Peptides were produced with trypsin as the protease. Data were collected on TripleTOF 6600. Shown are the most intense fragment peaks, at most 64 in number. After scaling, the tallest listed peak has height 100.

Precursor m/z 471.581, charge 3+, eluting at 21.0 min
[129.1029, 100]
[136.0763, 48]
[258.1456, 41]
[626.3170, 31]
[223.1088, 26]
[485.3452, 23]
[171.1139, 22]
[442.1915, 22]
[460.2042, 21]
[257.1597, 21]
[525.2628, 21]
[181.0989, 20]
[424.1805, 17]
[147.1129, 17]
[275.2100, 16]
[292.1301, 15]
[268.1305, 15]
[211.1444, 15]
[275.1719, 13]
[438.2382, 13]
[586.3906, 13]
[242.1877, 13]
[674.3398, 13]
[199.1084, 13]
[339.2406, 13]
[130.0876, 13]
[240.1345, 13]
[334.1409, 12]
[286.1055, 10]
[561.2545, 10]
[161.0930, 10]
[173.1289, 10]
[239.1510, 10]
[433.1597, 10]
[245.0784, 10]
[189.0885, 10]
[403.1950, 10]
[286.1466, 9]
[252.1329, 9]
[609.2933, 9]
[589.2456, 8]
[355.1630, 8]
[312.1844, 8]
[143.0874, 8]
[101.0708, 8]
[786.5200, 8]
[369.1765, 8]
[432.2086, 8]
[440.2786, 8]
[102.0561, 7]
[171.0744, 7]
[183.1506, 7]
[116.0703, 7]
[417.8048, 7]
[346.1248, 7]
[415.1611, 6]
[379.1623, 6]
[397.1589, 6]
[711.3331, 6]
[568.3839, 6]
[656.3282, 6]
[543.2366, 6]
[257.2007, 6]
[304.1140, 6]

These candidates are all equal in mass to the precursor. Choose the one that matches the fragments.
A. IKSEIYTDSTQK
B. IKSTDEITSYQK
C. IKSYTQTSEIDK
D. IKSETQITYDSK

Answer: B, IKSTDEITSYQK. A count of matched b and y ions gives 3 for A, 7 for B, 2 for C and 2 for D.

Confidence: very strong, 99%
Fragment assignments: y1 at 147.1129, y2 at 275.1719, y3 at 438.2382, y4 at 525.2628, y5 at 626.3170, b2 at 242.1877, b6 at 674.3398, y1-H2O at 129.1029, y1-NH3 at 130.0876, y2-H2O at 257.1597, y2-NH3 at 258.1456, y5-NH3 at 609.2933, b6-H2O at 656.3282, internal STD-H2O at 286.1055, internal STD at 304.1140, internal TDE at 346.1248, internal SYQ at 379.1623, internal KSTD at 432.2086, internal STDE at 433.1597, Imm-Q at 101.0708, Imm-E at 102.0561, Imm-Y at 136.0763